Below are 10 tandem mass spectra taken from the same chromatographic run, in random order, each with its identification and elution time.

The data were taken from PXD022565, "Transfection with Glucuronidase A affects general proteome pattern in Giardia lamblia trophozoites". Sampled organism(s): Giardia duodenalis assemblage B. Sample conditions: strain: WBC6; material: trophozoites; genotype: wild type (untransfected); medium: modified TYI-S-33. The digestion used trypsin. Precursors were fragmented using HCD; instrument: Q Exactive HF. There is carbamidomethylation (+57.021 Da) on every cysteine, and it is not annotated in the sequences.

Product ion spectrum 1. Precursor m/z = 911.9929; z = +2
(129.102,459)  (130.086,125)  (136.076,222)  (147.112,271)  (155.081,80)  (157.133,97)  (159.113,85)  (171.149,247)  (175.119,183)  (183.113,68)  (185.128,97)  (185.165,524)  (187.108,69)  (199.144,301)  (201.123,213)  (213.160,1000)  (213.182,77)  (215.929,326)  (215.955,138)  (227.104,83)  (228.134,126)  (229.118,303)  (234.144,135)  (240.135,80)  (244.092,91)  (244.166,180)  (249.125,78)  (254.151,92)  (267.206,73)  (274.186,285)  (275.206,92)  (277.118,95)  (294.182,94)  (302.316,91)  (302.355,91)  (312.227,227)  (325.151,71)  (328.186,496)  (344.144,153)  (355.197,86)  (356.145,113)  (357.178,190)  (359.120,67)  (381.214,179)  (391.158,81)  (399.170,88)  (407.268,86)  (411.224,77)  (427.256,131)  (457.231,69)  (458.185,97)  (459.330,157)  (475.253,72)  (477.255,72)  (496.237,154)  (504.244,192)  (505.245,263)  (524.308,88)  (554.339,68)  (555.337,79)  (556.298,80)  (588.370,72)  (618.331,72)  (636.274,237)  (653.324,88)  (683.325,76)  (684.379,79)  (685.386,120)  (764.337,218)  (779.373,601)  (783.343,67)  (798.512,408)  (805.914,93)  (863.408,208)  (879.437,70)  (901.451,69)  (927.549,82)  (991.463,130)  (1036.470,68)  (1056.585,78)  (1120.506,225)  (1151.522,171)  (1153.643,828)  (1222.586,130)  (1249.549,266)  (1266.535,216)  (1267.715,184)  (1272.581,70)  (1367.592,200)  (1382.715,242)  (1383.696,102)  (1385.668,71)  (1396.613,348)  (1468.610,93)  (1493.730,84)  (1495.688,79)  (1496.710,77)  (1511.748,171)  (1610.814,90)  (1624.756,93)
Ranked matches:
#1 VLVEDNPEEPLEALKK (firm)
Fragment annotation: 147.112 is y1, 275.206 is y2, 459.330 is y4, 588.370 is y5, 798.512 is y7, 927.549 is y8, 1056.585 is y9, 1153.643 is y10, 1382.715 is y12, 1511.748 is y13, 1610.814 is y14, 805.914 is y14++, 213.160 is b2, 312.227 is b3, 556.298 is b5, 129.102 is y1-H2O, 130.086 is y1-NH3, 1493.730 is y13-H2O, 185.165 is a2, 344.144 is int(VED), 356.145 is int(PEE), 359.120 is int(EDN), 411.224 is int(PLEA), 457.231 is int(LVED), 458.185 is int(VEDN), 524.308 is int(PLEAL)
Probable second peptide in the scan: VVEVFEEQVQSCDVR, charge 2, m/z 911.93; its peaks: 175.119 is y1, 199.144 is b2, 274.186 is y2, 328.186 is b3, 427.256 is b4, 636.274 is y5, 764.337 is y6, 863.408 is y7, 991.463 is y8, 1120.506 is y9, 1249.549 is y10, 1396.613 is y11, 1495.688 is y12
RT (min): 37.3

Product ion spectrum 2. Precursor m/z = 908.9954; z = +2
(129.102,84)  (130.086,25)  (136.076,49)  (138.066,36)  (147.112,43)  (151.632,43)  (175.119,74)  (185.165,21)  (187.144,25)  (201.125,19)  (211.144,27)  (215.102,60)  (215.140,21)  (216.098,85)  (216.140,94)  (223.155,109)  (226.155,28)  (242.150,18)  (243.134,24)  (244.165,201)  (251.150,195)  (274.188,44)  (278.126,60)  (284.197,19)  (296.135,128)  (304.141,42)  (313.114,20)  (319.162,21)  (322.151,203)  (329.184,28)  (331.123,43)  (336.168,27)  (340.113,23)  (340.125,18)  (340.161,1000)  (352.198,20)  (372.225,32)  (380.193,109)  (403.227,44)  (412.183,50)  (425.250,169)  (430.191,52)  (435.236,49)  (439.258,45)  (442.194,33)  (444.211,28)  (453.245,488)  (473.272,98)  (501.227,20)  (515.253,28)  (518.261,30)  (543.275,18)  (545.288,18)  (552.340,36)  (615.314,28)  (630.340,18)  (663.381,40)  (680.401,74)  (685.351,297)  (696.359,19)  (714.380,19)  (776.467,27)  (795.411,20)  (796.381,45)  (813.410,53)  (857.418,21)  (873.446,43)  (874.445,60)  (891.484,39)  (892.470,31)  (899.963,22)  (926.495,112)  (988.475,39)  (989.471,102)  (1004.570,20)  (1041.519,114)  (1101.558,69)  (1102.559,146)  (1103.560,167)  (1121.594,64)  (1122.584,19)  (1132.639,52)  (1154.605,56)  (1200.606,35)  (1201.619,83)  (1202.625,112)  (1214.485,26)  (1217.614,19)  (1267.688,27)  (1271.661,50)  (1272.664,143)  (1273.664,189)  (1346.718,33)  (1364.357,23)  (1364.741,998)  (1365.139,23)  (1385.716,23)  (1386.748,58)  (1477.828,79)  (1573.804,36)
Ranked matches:
#1 TTHLPLLDIQPDTGAPK (firm)
Fragment annotation: 147.112 is y1, 244.165 is y2, 372.225 is y4, 473.272 is y5, 685.351 is y7, 813.410 is y8, 926.495 is y9, 1041.519 is y10, 1154.605 is y11, 1267.688 is y12, 1364.741 is y13, 1477.828 is y14, 340.161 is b3, 453.245 is b4, 663.381 is b6, 776.467 is b7, 1004.570 is b9, 1132.639 is b10, 129.102 is y1-H2O, 130.086 is y1-NH3, 226.155 is y2-H2O, 796.381 is y8-NH3, 322.151 is b3-H2O, 435.236 is b4-H2O, 714.380 is b13-H2O++, 425.250 is a4, 211.144 is int(LP), 223.155 is int(HL-CO), 242.150 is int(IQ), 251.150 is int(HL), 352.198 is int(THL), 439.258 is int(PLLD), 442.194 is int(QPDT), 552.340 is int(PLLDI), 680.401 is int(PLLDIQ)
Probable second peptide in the scan: VDSQIAVLDQNIDEVR, charge 2, m/z 907.47; its peaks: 175.119 is y1, 215.102 is b2, 274.188 is y2, 403.227 is y3, 430.191 is b4, 543.275 is b5, 873.446 is y7, 988.475 is y8, 1101.558 is y9, 1271.661 is y11
RT (min): 41.0

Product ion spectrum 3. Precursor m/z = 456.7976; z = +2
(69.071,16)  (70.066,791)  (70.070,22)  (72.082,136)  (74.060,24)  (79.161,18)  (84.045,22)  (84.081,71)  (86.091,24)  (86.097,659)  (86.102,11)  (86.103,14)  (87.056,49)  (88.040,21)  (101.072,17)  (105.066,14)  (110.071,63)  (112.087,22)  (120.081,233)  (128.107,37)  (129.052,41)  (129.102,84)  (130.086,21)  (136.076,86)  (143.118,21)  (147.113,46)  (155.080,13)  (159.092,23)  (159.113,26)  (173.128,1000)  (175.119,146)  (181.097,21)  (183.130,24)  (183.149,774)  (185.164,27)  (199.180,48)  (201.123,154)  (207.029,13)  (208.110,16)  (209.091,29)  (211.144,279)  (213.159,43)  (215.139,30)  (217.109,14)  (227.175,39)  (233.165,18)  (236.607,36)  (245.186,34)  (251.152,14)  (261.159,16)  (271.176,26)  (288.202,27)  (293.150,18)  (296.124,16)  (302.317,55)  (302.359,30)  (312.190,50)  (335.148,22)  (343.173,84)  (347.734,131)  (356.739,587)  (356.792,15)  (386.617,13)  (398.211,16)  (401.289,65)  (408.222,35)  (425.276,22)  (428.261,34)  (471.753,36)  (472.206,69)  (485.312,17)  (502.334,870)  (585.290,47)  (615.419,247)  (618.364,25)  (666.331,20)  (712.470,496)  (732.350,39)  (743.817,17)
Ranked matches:
#1 SIPITLLR (good)
#2 SIPLTLIR (speculative)
I/L variants: identical fragment masses.
Fragment annotation (top candidate): 175.119 is y1, 288.202 is y2, 401.289 is y3, 502.334 is y4, 615.419 is y5, 712.470 is y6, 356.739 is y6++, 201.123 is b2, 271.176 is y2-NH3, 485.312 is y4-NH3, 347.734 is y6-H2O++, 173.128 is a2, 183.149 is int(IP-CO), 199.180 is int(LL-CO), 211.144 is int(IP), 215.139 is int(IT), 227.175 is int(LL), 312.190 is int(PIT), 425.276 is int(IPIT), 70.066 is imm P, 74.060 is imm T, 86.097 is imm L/I, 112.087 is imm R-NH3
RT (min): 40.1

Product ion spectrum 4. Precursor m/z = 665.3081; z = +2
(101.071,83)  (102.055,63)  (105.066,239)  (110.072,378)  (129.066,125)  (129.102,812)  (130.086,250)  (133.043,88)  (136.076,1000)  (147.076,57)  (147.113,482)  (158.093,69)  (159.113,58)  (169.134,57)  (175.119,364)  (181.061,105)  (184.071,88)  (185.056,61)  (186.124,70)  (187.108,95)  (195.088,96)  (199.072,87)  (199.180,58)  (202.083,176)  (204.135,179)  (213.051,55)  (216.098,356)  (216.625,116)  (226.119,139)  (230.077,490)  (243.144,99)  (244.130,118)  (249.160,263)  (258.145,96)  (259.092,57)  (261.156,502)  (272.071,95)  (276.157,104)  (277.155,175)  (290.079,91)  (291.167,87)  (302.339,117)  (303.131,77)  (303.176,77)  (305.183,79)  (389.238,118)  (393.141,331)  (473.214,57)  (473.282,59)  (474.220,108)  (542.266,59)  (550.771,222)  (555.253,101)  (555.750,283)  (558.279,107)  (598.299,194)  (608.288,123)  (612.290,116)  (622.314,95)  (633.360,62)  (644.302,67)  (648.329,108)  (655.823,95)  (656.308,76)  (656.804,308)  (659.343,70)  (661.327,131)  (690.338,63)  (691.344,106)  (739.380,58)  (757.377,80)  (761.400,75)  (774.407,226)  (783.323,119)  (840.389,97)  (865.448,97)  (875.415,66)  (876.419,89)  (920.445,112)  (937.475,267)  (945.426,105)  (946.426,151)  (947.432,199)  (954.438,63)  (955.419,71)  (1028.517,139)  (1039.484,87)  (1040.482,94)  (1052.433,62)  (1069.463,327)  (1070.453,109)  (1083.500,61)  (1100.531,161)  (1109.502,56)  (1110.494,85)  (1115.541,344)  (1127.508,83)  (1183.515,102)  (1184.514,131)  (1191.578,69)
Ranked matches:
#1 NDYYLREDNK (firm)
Fragment annotation: 147.113 is y1, 261.156 is y2, 661.327 is y5, 774.407 is y6, 937.475 is y7, 1100.531 is y8, 550.771 is y8++, 608.288 is y9++, 230.077 is b2, 393.141 is b3, 954.438 is b7, 1069.463 is b8, 1183.515 is b9, 129.102 is y1-H2O, 130.086 is y1-NH3, 243.144 is y2-H2O, 244.130 is y2-NH3, 644.302 is y5-NH3, 757.377 is y6-NH3, 920.445 is y7-NH3, 1083.500 is y8-NH3, 542.266 is y8-NH3++, 213.051 is b2-NH3, 1052.433 is b8-NH3, 202.083 is a2, 656.308 is prec-H2O++, 656.804 is prec-NH3++, 102.055 is imm E, 136.076 is imm Y, 1184.514 is b9 M+1
RT (min): 18.1

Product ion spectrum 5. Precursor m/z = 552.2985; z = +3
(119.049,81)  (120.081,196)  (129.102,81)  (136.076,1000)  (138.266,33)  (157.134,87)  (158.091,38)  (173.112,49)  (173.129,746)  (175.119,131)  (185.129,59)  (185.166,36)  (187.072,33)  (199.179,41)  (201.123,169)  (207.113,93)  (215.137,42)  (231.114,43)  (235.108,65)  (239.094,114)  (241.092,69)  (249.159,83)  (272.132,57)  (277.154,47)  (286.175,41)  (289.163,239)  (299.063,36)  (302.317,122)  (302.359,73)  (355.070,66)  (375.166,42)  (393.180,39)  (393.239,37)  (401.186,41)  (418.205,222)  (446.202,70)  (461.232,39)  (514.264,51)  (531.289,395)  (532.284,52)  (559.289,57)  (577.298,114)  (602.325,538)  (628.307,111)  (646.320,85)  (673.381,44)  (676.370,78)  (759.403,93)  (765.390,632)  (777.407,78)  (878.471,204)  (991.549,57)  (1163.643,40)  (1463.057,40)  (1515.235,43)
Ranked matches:
#1 SLSGFTALLYAIENR (firm)
Fragment annotation: 175.119 is y1, 289.163 is y2, 418.205 is y3, 531.289 is y4, 602.325 is y5, 765.390 is y6, 878.471 is y7, 991.549 is y8, 1163.643 is y10, 201.123 is b2, 777.407 is b8, 158.091 is y1-NH3, 272.132 is y2-NH3, 514.264 is y4-NH3, 646.320 is b7-H2O, 759.403 is b8-H2O, 173.129 is a2, 157.134 is int(AL-CO), 185.129 is int(AL), 207.113 is int(YA-CO), 235.108 is int(YA), 249.159 is int(LY-CO), 277.154 is int(LY), 286.175 is int(TAL), 393.180 is int(SGFT), 120.081 is imm F, 136.076 is imm Y
RT (min): 64.2

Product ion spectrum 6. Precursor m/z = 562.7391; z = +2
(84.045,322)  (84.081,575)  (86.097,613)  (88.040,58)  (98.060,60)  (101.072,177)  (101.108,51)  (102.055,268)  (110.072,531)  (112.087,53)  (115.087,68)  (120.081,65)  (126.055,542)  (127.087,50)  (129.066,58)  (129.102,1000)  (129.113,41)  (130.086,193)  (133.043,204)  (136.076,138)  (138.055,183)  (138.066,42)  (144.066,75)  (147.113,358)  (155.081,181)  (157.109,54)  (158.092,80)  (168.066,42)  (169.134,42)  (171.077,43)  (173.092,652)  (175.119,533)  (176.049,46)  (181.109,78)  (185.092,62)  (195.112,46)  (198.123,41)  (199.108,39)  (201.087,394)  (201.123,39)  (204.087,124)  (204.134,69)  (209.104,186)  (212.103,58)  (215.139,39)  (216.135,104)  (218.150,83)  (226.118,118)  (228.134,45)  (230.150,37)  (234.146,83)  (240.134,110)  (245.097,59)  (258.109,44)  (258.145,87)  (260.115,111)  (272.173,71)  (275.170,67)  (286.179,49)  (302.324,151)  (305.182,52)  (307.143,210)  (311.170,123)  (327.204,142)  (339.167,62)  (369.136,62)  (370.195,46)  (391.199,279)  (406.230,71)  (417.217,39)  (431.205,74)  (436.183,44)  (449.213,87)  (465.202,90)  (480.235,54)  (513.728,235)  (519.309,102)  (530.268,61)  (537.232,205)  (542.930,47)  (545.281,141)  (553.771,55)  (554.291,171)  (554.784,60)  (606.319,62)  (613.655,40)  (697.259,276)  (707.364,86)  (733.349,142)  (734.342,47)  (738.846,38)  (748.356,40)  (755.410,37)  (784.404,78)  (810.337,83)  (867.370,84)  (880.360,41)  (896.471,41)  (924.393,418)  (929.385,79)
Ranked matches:
#1 AEGGLCTECK (firm)
Fragment annotation: 147.113 is y1, 307.143 is y2, 436.183 is y3, 537.232 is y4, 697.259 is y5, 867.370 is y7, 924.393 is y8, 201.087 is b2, 258.109 is b3, 129.102 is y1-H2O, 130.086 is y1-NH3, 173.092 is a2, 228.134 is int(GGL), 84.045 is imm E-H2O, 84.081 is imm K-NH3, 86.097 is imm L/I, 101.108 is imm K, 102.055 is imm E, 133.043 is imm C(cam)
RT (min): 14.4

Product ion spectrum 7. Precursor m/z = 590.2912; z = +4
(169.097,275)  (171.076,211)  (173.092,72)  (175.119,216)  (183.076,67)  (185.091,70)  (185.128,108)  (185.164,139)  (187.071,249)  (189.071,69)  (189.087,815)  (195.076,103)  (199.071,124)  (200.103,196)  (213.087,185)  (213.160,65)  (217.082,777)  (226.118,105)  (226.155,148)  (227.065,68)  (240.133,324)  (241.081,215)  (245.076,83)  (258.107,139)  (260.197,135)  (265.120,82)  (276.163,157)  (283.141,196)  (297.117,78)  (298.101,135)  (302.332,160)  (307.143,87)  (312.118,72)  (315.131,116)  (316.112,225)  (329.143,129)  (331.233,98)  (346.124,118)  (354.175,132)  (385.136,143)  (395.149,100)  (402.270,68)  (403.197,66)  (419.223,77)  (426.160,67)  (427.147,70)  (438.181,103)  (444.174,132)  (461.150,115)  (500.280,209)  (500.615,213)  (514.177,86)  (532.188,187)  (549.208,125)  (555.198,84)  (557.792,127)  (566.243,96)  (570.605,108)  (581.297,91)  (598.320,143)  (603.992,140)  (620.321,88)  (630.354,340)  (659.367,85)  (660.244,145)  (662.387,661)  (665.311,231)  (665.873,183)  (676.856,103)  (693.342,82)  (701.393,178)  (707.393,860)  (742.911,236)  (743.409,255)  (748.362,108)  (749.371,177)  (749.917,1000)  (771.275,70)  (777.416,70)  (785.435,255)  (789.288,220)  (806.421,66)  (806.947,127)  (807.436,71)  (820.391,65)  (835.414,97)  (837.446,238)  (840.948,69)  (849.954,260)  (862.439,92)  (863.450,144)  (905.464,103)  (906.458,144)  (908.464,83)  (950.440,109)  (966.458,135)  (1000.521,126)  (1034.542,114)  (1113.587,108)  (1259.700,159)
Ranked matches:
#1 SEEDAQEAPAAPKKEDPYAALK (firm)
Fragment annotation: 260.197 is y2, 331.233 is y3, 402.270 is y4, 662.387 is y6, 777.416 is y7, 906.458 is y8, 1034.542 is y9, 1259.700 is y11, 630.354 is y11++, 665.873 is y12++, 701.393 is y13++, 749.917 is y14++, 500.280 is y14+++, 785.435 is y15++, 849.954 is y16++, 217.082 is b2, 346.124 is b3, 461.150 is b4, 532.188 is b5, 660.244 is b6, 789.288 is b7, 840.948 is y16-H2O++, 905.464 is y17-NH3++, 199.071 is b2-H2O, 514.177 is b5-H2O, 771.275 is b7-H2O, 189.087 is a2, 240.133 is int(APA), 298.101 is int(EDA-H2O), 315.131 is int(DAQ), 316.112 is int(EDA), 329.143 is int(AQE), 403.197 is int(PYAA), 444.174 is int(EDAQ), 598.320 is int(PKKED), 500.615 is y14+++ M+1
RT (min): 24.1

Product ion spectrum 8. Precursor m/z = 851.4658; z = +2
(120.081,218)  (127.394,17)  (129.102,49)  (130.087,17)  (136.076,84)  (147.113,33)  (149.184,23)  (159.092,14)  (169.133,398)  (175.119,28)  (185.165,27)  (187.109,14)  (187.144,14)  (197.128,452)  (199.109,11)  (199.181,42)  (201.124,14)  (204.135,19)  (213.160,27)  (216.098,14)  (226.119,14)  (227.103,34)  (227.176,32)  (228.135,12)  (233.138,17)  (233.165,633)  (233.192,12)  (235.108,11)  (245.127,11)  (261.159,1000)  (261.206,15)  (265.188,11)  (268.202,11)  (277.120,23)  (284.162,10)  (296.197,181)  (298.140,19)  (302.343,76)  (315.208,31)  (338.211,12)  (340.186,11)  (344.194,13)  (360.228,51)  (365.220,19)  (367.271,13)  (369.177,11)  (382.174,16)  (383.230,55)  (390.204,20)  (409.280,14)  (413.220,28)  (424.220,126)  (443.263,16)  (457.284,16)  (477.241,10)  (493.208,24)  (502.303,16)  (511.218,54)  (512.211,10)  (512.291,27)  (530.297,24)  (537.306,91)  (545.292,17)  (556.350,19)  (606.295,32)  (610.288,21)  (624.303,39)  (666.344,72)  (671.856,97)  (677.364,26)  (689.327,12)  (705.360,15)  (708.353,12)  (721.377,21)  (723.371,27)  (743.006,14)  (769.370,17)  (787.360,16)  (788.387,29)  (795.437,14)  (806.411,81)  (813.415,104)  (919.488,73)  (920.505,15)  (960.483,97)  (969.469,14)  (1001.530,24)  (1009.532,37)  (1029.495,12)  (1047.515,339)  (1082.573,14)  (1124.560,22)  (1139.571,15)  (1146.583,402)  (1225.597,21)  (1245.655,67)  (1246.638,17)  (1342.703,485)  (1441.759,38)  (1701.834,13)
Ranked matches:
#1 FLVPVVSFFEIYGGK (firm)
Fragment annotation: 147.113 is y1, 204.135 is y2, 424.220 is y4, 537.306 is y5, 666.344 is y6, 813.415 is y7, 960.483 is y8, 1047.515 is y9, 1146.583 is y10, 1245.655 is y11, 1342.703 is y12, 671.856 is y12++, 261.159 is b2, 360.228 is b3, 457.284 is b4, 556.350 is b5, 129.102 is y1-H2O, 130.087 is y1-NH3, 187.109 is y2-NH3, 1029.495 is y9-H2O, 233.165 is a2, 169.133 is int(VP-CO), 185.165 is int(LV-CO), 197.128 is int(VP), 213.160 is int(LV), 235.108 is int(SF), 277.120 is int(FE), 296.197 is int(VPV), 382.174 is int(SFF), 383.230 is int(PVVS), 390.204 is int(FEI), 409.280 is int(LVPV), 511.218 is int(SFFE), 530.297 is int(PVVSF), 677.364 is int(PVVSFF), 120.081 is imm F, 136.076 is imm Y
RT (min): 66.5

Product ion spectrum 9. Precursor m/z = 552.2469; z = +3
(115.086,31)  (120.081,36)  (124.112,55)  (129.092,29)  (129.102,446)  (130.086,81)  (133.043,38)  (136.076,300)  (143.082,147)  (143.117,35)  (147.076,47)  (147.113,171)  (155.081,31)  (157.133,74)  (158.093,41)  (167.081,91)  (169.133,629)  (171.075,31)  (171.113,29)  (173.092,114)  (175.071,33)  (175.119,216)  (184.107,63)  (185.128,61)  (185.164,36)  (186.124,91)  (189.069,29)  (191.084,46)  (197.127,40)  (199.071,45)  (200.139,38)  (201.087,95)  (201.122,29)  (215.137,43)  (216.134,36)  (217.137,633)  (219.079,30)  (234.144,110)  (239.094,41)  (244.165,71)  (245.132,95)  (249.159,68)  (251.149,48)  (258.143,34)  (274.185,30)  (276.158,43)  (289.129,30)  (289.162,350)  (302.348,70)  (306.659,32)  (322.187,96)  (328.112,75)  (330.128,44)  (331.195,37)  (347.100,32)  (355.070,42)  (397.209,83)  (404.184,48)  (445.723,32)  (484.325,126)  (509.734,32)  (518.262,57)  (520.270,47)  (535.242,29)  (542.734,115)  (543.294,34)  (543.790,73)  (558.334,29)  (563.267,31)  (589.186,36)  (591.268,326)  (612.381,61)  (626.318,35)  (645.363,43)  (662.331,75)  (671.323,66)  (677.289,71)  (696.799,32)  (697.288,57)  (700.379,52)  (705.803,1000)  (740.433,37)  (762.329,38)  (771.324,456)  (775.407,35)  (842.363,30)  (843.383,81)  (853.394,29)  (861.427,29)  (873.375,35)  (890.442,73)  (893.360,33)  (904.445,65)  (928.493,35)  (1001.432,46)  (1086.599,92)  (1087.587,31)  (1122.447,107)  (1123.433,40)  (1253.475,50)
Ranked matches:
#1 IMGGDYGASNREDGGR (firm)
Fragment annotation: 175.119 is y1, 289.162 is y3, 404.184 is y4, 509.734 is y10++, 591.268 is y11++, 677.289 is y13++, 705.803 is y14++, 771.324 is y15++, 245.132 is b2, 158.093 is y1-NH3, 671.323 is y6-H2O, 873.375 is y8-NH3, 1001.432 is y10-NH3, 696.799 is y14-H2O++, 697.288 is y14-NH3++, 217.137 is a2, 189.069 is int(MG), 136.076 is imm Y
RT (min): 17.3

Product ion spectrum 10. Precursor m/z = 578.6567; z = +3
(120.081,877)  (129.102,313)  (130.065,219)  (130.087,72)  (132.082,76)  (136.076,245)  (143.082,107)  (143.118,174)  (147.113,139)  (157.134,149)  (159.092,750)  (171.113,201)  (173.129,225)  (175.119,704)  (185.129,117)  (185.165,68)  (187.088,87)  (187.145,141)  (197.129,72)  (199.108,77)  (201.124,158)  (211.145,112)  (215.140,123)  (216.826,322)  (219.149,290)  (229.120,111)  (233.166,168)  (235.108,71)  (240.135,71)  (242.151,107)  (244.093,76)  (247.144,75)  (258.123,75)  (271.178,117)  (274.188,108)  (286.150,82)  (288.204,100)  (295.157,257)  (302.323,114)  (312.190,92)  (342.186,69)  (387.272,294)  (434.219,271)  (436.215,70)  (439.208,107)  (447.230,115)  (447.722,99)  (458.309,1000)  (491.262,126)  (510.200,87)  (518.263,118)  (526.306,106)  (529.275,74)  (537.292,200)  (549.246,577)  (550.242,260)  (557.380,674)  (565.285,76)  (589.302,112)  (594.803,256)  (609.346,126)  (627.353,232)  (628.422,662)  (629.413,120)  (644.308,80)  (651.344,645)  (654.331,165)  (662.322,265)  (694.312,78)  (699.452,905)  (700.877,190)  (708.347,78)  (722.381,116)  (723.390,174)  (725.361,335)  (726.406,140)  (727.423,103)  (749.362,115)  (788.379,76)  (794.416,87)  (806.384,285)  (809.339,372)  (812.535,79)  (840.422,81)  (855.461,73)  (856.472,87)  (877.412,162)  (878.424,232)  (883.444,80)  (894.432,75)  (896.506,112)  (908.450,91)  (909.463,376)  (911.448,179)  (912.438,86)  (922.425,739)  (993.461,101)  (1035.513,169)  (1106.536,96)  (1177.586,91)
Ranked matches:
#1 GEIHQEDLLAAVAVIR (firm)
Fragment annotation: 175.119 is y1, 288.204 is y2, 387.272 is y3, 458.309 is y4, 557.380 is y5, 628.422 is y6, 699.452 is y7, 812.535 is y8, 694.312 is b6, 809.339 is b7, 922.425 is b8, 1035.513 is b9, 518.263 is b9++, 1106.536 is b10, 1177.586 is b11, 589.302 is b11++, 271.178 is y2-NH3, 894.432 is a8, 242.151 is int(AAV)
RT (min): 47.1